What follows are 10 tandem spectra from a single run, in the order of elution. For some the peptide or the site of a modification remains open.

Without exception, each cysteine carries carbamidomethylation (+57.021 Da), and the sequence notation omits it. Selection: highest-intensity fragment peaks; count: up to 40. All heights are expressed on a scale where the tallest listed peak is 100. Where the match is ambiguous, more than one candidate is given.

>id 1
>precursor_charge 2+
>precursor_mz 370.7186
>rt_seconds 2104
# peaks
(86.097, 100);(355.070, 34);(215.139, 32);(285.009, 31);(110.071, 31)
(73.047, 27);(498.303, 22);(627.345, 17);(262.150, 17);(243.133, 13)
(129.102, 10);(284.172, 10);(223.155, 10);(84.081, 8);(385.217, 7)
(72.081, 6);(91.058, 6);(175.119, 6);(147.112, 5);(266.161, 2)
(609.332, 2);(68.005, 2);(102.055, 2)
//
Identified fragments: none
Potential peptides: not identified

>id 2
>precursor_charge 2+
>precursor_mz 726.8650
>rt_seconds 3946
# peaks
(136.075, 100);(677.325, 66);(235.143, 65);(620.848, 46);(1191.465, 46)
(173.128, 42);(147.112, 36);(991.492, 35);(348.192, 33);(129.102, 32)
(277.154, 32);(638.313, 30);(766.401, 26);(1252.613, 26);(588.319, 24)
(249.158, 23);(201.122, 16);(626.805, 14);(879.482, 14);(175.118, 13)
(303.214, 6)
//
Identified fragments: 136.075: Imm-Y | 677.325: y11^2 | 173.128: a2 | 147.112: y1 | 991.492: y8-NH3 | 129.102: y1-H2O | 638.313: y5 | 766.401: y6 | 1252.613: y10 | 201.122: b2 | 626.805: y10^2 | 879.482: y7
Potential peptides:
1. VTDEELKAQYEK (prob. 0.98)
PTMs: none; Elemental formula: C63H101N15O24; Source protein: Periplasmic chaperone PpiD (PP_2304, Q88KI6)

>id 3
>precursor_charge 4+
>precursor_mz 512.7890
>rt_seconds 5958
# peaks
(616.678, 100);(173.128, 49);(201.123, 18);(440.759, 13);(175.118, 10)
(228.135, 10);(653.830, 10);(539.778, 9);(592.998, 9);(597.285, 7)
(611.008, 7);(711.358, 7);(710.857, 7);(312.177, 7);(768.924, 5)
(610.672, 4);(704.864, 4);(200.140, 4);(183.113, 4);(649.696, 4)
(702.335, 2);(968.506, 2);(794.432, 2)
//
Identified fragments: 616.678: y17^3 | 173.128: a2 | 201.123: b2 | 440.759: y7^2 | 175.118: y1 | 592.998: y16^3 | 312.177: y2 | 704.864: y13^2 | 183.113: b2-H2O | 649.696: y18^3
Potential peptides:
1. TVALRVPTGSADAVRIEHR (prob. 0.40)
2. TVALRVPTGSADAVRLEHR (prob. 0.40)
3. TVAIRVPTGSADAVRIEHR (prob. 0.10)
Mass alone cannot separate the I and L versions.

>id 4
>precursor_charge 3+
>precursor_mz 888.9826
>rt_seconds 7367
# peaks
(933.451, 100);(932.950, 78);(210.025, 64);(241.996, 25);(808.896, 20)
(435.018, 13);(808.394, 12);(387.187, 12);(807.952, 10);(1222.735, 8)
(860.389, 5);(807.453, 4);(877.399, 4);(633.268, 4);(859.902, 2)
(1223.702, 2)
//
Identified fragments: none
Potential peptides: no peptide assigned

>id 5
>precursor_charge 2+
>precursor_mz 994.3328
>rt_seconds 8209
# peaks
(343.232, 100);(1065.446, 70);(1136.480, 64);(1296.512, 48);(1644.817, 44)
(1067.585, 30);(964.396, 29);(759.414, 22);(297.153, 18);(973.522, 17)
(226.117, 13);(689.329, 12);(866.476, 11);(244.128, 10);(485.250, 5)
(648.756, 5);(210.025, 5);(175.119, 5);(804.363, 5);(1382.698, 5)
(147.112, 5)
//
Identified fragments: none
Potential peptides: no peptide assigned

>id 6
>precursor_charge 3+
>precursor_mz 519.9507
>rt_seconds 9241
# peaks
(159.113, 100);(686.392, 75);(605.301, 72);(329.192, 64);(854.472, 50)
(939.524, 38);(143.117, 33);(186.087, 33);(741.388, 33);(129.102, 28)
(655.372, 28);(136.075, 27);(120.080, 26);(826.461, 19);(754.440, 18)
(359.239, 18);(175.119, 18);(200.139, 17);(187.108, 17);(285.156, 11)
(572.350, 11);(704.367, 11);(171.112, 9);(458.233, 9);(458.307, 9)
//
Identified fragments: 605.301: y5 | 329.192: y3 | 854.472: b8 | 143.117: a2 | 741.388: b7 | 120.080: Imm-F | 175.119: y1 | 704.367: y6 | 171.112: b2 | 458.233: y4
Potential peptides:
1. LGDRDLALVFEPGR (prob. 0.60)
2. VGERDLALVFEPGR (prob. 0.35)
Different peptides fit this precursor.

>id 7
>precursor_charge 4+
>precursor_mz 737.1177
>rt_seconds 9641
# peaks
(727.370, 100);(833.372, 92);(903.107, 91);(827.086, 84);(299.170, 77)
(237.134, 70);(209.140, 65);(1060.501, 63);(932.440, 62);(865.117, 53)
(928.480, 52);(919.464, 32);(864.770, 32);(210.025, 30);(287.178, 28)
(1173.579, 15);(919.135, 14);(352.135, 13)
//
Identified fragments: none
Potential peptides: unidentified
A peptide near this m/z would explain some peaks: QGLLQVTCWNPR/2 at m/z 736.38, with 299.170: b3 | 833.372: y6 | 932.440: y7 | 1060.501: y8 | 1173.579: y9

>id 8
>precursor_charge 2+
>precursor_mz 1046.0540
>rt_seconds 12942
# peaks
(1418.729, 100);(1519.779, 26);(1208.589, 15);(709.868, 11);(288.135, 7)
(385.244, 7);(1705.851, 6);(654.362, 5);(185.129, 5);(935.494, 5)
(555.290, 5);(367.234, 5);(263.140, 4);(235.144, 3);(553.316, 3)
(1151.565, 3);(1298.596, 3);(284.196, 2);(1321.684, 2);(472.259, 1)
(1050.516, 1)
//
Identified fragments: none
Potential peptides: not identified

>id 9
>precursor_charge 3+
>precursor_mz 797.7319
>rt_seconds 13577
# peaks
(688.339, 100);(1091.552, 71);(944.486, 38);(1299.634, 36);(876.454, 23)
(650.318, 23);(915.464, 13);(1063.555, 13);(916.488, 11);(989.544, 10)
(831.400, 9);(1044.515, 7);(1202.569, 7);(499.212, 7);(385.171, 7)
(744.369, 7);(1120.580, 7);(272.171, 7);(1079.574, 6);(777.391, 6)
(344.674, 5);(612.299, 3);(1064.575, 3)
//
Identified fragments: 688.339: y5 | 1091.552: b9 | 944.486: b8 | 1299.634: y11 | 650.318: y11^2 | 915.464: y7 | 1063.555: y18-H2O^2 | 916.488: a8 | 831.400: b7 | 1044.515: y8 | 1202.569: y10 | 499.212: internal PSAEN | 385.171: internal PSAE | 744.369: b6 | 344.674: y5^2 | 612.299: internal PSAENI
Potential peptides:
1. MDRLLDSLFPSAENIPETWR as its M+1 isotope (prob. 0.90)
PTMs: none; Elemental formula: C106H164N28O33S

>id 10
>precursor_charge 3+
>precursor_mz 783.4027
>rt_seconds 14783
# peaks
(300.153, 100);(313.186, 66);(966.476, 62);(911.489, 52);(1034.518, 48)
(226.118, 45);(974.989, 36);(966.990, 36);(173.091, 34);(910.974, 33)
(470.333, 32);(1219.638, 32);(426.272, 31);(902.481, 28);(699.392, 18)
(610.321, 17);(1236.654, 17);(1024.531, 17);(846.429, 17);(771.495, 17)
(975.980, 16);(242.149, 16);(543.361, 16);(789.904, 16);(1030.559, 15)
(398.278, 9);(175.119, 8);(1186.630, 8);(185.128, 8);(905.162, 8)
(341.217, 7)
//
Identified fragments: 966.476: b17^2 | 173.091: b2 | 910.974: y15^2 | 1024.531: y17^2 | 175.119: y1 | 1186.630: b11
Potential peptides:
1. TAQRAAFNRLGDHHQIDLER (prob. 0.75)

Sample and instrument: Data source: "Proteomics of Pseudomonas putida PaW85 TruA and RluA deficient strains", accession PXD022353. Material from Pseudomonas putida KT2440 was analysed. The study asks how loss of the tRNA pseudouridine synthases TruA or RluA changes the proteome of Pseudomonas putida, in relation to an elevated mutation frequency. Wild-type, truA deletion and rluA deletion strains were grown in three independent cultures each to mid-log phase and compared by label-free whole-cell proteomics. Experimental condition: strain: PaW85 (KT2440 isogenic); material: whole cells; genotype: wild type; medium: M9 glucose + casamino acids; time: mid-log phase. Cleaved with trypsin. Mass spectrometer used: LTQ Orbitrap XL.